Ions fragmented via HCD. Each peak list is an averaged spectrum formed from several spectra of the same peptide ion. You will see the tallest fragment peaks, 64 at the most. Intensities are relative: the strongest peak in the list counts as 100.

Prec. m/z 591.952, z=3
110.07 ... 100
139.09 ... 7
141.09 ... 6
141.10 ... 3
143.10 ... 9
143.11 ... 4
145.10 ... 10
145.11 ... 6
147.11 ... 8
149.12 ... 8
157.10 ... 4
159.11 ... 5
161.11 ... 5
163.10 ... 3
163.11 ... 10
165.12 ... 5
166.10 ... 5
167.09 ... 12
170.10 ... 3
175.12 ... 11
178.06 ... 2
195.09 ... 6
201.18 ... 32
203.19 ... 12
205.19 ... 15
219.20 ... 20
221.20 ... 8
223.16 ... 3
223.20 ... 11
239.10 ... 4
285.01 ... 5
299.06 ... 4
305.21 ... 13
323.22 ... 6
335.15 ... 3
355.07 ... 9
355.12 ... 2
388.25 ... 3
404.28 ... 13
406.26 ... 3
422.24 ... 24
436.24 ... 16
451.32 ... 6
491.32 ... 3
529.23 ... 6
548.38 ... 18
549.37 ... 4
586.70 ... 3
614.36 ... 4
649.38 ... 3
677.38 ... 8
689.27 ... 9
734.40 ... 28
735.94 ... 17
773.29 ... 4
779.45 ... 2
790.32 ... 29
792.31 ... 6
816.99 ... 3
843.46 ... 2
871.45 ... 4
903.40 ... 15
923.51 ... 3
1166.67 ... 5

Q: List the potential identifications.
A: (+304.21)-VSGEGHITC(+57.02)GHC(+57.02)R - very strong

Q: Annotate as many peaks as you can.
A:
ion	m/z
H immonium	110.07
internal GH-CO	167.09
y(1)	175.12
internal GH	195.09
cleaved tag	305.21
y(2)	335.15
internal C(+57.02)GH	355.12
b(1)	404.28
b(6)²⁺	436.24
b(2)	491.32
y(4)	529.23
a(4)	649.38
b(4)	677.38
y(5)	689.27
b(5)	734.40
y(6)-NH3	773.29
y(6)	790.32
a(6)	843.46
b(6)	871.45
y(7)	903.40

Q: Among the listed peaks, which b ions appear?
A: b1, b2, b4, b5 and b6.

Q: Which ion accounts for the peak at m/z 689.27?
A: The signal at m/z 689.27 is annotated y(5): the last 5 residues (CGHCR), charge 1+.

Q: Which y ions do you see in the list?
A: y1, y2, y4, y5, y6 and y7.

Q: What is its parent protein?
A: L-threonine 3-dehydrogenase (tdh, P07913), residues 85 to 97.